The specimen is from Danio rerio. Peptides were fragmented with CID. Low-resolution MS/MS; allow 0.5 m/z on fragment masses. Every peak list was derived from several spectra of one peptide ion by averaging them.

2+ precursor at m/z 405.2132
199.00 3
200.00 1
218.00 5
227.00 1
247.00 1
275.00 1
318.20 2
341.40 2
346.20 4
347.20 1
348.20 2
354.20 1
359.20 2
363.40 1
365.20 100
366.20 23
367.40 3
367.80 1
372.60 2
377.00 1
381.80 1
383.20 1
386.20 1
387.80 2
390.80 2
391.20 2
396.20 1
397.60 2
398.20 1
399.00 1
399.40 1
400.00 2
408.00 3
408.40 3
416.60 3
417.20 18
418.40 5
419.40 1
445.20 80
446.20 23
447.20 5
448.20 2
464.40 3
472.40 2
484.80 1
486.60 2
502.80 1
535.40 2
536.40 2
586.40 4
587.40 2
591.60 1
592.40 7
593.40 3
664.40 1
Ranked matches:
1. Q(pyro)YAVFAK (0.90)
PTMs: cyclisation to pyroglutamate on Q1
Bond coverage: 3 of 6
Residues the ladder does not order: Q1-A3, A6-K7
What each peak is: 365.20 [y3], 445.20 [b4], 366.20 [y3 iso1], 446.20 [b4 iso1], 417.20 [a4], 592.40 [b5], 346.20 [b3], 464.40 [y4], 593.40 [b5 iso1]